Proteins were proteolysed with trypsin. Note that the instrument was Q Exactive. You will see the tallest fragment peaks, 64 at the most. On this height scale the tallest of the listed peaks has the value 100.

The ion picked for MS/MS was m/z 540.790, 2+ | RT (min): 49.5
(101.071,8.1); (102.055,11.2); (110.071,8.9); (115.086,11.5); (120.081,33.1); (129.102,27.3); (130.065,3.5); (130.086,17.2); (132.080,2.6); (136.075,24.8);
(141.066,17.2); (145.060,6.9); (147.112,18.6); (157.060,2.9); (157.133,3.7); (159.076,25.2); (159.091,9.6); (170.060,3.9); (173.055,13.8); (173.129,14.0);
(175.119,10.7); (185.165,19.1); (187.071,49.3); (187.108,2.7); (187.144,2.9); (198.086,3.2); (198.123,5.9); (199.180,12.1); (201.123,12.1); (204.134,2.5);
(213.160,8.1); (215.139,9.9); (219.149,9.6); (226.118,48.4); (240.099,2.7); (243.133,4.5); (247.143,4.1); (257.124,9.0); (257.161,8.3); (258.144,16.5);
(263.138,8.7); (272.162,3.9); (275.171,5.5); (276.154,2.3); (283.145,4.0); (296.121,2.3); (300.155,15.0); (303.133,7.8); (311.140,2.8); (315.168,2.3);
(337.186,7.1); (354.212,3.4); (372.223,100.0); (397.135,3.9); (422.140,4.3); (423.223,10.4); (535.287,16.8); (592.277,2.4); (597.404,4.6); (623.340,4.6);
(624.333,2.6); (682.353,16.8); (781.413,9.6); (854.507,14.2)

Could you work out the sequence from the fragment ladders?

Since the precursor at m/z 540.790 has charge 2+, its neutral mass is 1079.565 Da.

y series (read from the C-terminus; start 19.018, water plus a proton):
y1 147.112: +128.094 = K
y2 275.171: +128.059 = Q
y3 372.223: +97.052 = P
y4 535.287: +163.064 = Y
y5 682.353: +147.066 = F
The whole peptide (MH+) lies 398.22 above the last y ion, matching unidentified residues

The b series goes from the N-terminus, and its starting value is a proton (1.007):
b? 187.071: +186.064 = a gap that may be W, or A + D, or E + G (this step gives no order)
b? 300.155: +113.084 = L/I

Joining the ladders at b 300.155 and y 682.353: 99.07 = V

What the steps support is <gap 186.064>LVFYPQK; they leave the rest open. Mass does not tell L from I, so L stands for either.

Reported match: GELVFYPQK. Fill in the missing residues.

- GE: calculated 186.064, observed 186.064
Whole peptide: calculated 1079.565 Da, measured 1079.565.

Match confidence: very strong
Marked peaks: 147.112 [y1+]; 275.171 [y2+]; 372.223 [y3+]; 535.287 [y4+]; 682.353 [y5+]; 187.071 [b2+]; 300.155 [b3+]; 129.102 [y1-H2O+]; 130.086 [y1-NH3+]; 257.161 [y2-H2O+]; 258.144 [y2-NH3+]; 354.212 [y3-H2O+]; 159.076 [a2+]; 272.162 [a3+]; 185.165 [internal LV-CO]; 198.123 [internal PQ-CO]; 213.160 [internal LV]; 215.139 [internal EL-CO]; 219.149 [internal VF-CO]; 226.118 [internal PQ]; 243.133 [internal EL]; 247.143 [internal VF]; 283.145 [internal FY-CO]; 311.140 [internal FY]; 101.071 [imm(Q)]; 102.055 [imm(E)]; 120.081 [imm(F)]; 136.075 [imm(Y)]